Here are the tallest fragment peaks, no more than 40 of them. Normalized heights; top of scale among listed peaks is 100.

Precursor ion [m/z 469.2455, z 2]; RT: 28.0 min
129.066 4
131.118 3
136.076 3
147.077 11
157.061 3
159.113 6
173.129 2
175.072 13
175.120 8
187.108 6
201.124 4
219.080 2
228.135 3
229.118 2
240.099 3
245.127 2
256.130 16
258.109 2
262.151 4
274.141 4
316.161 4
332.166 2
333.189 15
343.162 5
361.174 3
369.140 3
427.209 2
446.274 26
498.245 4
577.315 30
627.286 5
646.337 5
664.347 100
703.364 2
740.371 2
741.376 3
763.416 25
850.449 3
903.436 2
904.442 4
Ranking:
* SSVSMIASR	0.99
PTMs: none
Molecular formula: C37H68N12O14S
Theoretical neutral mass: 936.4699 Da
Mass error: +7.0 ppm
Explained intensity: 85%
Taxon: Homo sapiens
Observed mass: 936.476 Da
Peak annotations: 147.08 a2, 157.06 b2-H2O, 159.11 int. SV-CO, 175.07 b2, 175.12 y1, 187.11 int. SV, 219.08 int. SM, 245.13 y2-NH3, 256.13 b3-H2O, 262.15 y2, 274.14 b3, 316.16 y3-NH3, 332.17 int. SMI, 333.19 y3, 343.16 b4-H2O, 361.17 b4, 446.27 y4, 577.32 y5, 646.34 y6-H2O, 664.35 y6, 763.42 y7, 850.45 y8
Apparently also in the isolation window: LQEQYLEAHDR, charge 3, m/z 467.90; its peaks: 427.21 y3, 498.25 y4, 627.29 y5, 740.37 y6, 903.44 y7, 904.44 b7

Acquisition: Sample source (organism): Homo sapiens. Fragmentation = HCD.